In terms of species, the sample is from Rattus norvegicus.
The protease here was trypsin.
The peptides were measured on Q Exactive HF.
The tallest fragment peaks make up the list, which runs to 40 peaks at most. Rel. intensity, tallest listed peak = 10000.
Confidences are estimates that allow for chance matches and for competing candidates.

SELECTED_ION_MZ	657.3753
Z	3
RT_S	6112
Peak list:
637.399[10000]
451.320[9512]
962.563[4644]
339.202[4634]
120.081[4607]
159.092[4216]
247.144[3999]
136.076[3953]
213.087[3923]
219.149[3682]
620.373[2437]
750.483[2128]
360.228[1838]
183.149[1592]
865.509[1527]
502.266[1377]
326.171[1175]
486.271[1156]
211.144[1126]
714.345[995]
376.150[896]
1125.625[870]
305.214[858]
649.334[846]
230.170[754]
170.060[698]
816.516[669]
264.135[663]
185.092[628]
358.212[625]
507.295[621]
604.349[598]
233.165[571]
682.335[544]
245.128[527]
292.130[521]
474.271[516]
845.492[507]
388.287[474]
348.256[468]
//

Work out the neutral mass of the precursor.
The m/z less the proton mass (1.00728), all multiplied by 3, is 1969.104 Da.

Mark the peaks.
m/z 451.320: y1 +K[TMTpro]
m/z 637.399: y2 +W
m/z 750.483: y3 +I
m/z 865.509: y4 +D
m/z 962.563: y5 +P
m/z 1125.625: y6 +Y
m/z 247.144: b2 +FV
m/z 360.228: b3 +I
m/z 507.295: b4 +F
m/z 604.349: b5 +P
m/z 845.492: b7 +IQ
m/z 620.373: y2-17
m/z 219.149: a2
m/z 183.149: int PI-28
m/z 185.092: int PD-28
m/z 211.144: int PI
m/z 213.087: int PD
m/z 245.128: int FP
m/z 264.135: int QY-28
m/z 292.130: int QY
m/z 326.171: int PDI
m/z 339.202: int PIQ
m/z 358.212: int IFP
m/z 376.150: int YPD
m/z 486.271: int FPIQ
m/z 502.266: int PIQY
m/z 714.345: int PIQYPD
m/z 120.081: immonium F
m/z 136.076: immonium Y
m/z 159.092: immonium W
m/z 305.214: cleaved tag

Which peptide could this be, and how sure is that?
FVIFPIQYPDIWK[TMTpro]
Chance of being right: 99%

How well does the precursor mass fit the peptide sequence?
Error in ppm: +0.1 (calculated m/z 657.3752).

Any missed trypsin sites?
Count: 0.

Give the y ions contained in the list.
y1, y2, y3, y4, y5 and y6.